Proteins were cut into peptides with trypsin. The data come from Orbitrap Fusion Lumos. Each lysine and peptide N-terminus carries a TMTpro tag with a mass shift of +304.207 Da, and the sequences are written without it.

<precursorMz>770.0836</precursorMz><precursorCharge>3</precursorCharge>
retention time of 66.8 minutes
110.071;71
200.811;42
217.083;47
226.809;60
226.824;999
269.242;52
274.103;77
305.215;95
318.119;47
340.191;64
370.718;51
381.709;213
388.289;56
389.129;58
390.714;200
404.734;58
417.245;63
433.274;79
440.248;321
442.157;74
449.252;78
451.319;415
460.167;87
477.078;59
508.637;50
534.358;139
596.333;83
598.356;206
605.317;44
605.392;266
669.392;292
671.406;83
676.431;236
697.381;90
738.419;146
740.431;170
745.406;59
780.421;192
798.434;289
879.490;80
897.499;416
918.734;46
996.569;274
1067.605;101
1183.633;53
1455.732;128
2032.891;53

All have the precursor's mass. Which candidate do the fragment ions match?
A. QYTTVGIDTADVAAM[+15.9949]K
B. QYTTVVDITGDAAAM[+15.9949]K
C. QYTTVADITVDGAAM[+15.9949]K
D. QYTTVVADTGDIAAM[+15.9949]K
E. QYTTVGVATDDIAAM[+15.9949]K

Answer: D

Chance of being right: 99%
Interpreted peaks:
b5: 897.499
y1: 451.319
y3: 669.392
b4: 798.434
b6: 996.569
y3-CH4SO: 605.392
y4-CH4SO: 676.431
y2: 598.356
b4-H2O: 780.421
y4: 740.431
y2-CH4SO: 534.358
b11: 1455.732
b7: 1067.605
cleaved tag: 305.215
b3: 697.381
b2: 596.333
b5-H2O: 879.490
b1: 433.274
internal DTG: 274.103
internal DTGD: 389.129
y4(2+): 370.718
internal DT: 217.083